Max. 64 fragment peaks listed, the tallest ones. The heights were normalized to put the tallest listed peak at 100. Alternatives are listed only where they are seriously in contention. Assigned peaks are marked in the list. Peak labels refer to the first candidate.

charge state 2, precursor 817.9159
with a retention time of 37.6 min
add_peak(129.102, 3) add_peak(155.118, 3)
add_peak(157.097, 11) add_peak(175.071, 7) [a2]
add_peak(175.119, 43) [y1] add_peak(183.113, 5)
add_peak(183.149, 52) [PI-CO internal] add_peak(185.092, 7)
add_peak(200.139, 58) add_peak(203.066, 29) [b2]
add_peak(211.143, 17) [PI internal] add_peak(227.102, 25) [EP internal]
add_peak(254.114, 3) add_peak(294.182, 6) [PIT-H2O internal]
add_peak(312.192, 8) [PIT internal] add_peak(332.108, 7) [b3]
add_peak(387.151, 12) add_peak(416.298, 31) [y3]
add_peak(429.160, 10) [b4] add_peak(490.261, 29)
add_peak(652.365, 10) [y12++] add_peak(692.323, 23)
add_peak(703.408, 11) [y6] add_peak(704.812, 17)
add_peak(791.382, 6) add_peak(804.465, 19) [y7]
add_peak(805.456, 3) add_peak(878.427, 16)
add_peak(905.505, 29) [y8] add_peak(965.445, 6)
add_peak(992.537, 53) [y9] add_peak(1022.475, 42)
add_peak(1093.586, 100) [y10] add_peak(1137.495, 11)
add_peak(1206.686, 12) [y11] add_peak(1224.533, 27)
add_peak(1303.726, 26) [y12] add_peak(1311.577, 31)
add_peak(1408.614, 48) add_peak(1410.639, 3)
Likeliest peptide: SDEPITSTTTADKLR
Confidence: secure
Mods: none | Matched intensity: 57% | Bonds covered: 10 of 14 | Order not fixed by the main ion series: S1-D2, T10-D12, K13-L14
Probable co-eluting peptide: NIPSSDGSSVSDTVDR/2 at m/z 818.38, with y4 490.261, y6 692.323, y8 878.427, y10 1022.475, y11 1137.495, y12 1224.533, y14 1408.614

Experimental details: The sample derives from Arabidopsis thaliana. Sample conditions: strain: Col-0; material: roots; treatment: naphthyl acetic acid; dose: 5 µM; time: 3 days after treatment (17 days growth); medium: 0.3x Murashige and Skoog, 1% sucrose, liquid; extract: anti-GFP co-immunoprecipitation of crosslinked microsomes. For digestion, trypsin was used. Instrument = Q Exactive.